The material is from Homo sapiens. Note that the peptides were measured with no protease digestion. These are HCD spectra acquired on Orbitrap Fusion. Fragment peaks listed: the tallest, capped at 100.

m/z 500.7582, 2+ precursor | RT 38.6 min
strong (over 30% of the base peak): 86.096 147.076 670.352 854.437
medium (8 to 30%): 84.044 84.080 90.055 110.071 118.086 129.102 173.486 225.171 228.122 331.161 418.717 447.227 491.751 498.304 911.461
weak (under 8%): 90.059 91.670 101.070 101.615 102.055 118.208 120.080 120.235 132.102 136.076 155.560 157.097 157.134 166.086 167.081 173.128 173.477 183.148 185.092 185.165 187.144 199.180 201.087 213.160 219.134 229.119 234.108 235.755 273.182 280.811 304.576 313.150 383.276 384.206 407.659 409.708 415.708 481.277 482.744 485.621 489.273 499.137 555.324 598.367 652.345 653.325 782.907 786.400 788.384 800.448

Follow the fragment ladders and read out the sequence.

With a charge of 2+, the precursor at m/z 500.7582 amounts to 999.502 Da as a neutral molecule.

y ions in order from the C-terminus, measured from water plus a proton (19.018):
y1 90.055: +71.037 = A
y2 147.076: +57.021 = G
y3 234.108: +87.032 = S
y4 331.161: +97.053 = P
Last y -> MH+ (whole peptide): 669.35 = an unassigned stretch

b series, N-terminal end first, starting from the mass of a proton (1.007):
b? 383.276: +382.269 = an unassigned stretch
b? 498.304: +115.028 = D
b? 555.324: +57.020 = G
b? 670.352: +115.028 = D
b? 854.437: +184.085 = perhaps P + S (order unknown)
b? 911.461: +57.024 = G
From the end of the b ladder to the whole peptide (MH+, less water): 71.04 = A

So far the sequence reads [382.269]DGDPSGA, with masses in place of the unread parts.

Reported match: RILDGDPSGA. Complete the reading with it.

382.269 = RIL (calculated 382.269)
Calculated mass 999.499 Da; observed 999.502 Da.

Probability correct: 0.99
Peak annotations:
  86.096 immonium L/I
  90.055 y(1)
  147.076 y(2)
  157.097 int PS-CO
  167.081 int PS-H2O
  185.092 int PS
  229.119 int LD
  234.108 y(3)
  313.150 y(4)-H2O
  331.161 y(4)
  383.276 b(3)
  384.206 b(7)²⁺
  418.717 b(8)-H2O²⁺
  447.227 b(9)-H2O²⁺
  481.277 b(4)-NH3
  491.751 precursor-H2O²⁺
  498.304 b(4)
  555.324 b(5)
  652.345 b(6)-H2O
  653.325 b(6)-NH3
  670.352 b(6)
  854.437 b(8)
  911.461 b(9)